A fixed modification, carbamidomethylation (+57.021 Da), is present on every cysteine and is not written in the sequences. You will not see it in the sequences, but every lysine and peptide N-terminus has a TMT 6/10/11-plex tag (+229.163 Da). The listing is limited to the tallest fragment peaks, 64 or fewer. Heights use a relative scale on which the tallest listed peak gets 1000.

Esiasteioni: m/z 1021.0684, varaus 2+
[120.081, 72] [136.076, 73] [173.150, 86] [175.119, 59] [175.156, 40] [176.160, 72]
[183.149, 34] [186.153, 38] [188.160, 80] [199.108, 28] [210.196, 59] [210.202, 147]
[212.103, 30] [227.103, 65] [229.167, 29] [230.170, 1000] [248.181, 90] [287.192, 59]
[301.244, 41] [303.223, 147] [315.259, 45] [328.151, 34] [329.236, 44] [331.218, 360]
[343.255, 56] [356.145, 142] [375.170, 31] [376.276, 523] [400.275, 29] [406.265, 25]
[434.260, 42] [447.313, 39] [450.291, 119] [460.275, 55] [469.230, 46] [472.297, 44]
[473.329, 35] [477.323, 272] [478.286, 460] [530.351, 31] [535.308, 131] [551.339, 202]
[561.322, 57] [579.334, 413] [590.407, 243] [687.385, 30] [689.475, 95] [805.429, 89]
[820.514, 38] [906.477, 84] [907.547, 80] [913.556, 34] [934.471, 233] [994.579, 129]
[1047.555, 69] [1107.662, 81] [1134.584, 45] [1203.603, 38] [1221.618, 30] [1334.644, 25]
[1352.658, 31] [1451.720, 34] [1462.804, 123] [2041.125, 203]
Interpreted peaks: 376.276 y1 +K | 477.323 y2 +T | 590.407 y3 +L | 689.475 y4 +V | 820.514 y5 +M | 907.547 y6 +S | 994.579 y7 +S | 1107.662 y8 +I | 1462.804 y11 +PEE | 331.218 b1 +T | 478.286 b2 +F | 579.334 b3 +T | 805.429 b5 +PE | 934.471 b6 +E | 1047.555 b7 +I | 1134.584 b8 +S | 1221.618 b9 +S | 1352.658 b10 +M | 1451.720 b11 +V | 460.275 b2-H2O | 561.322 b3-H2O | 1203.603 b9-H2O | 1334.644 b10-H2O | 303.223 a1 | 450.291 a2 | 551.339 a3 | 906.477 a6 | 2041.125 precursor | 199.108 internal TP | 227.103 internal PE | 328.151 internal TPE | 356.145 internal PEE | 469.230 internal PEEI | 120.081 imm F | 230.170 tag ion
Match: TFTPEEISSMVLTK
Est. probability: 99%
Could also be: none
Chemical formula: C86[13C]8H155N17[15N]2O28S; Calculated mass: 2040.1219 Da; Explained intensity: 78%; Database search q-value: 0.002; Order taken from the database: P4-E5

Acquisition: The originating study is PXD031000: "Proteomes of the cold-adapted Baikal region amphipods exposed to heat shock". Sample details: organism: Eulimnogammarus cyaneus; material: whole body; mixed conditions: heat shock (24.6 °C, 24 h), control 6 °C before and after exposition, pooled reference. Cleavage enzyme: trypsin. The peptides were measured on Q Exactive. Where isotope peaks gave a fragment's charge, it was converted to its singly charged m/z.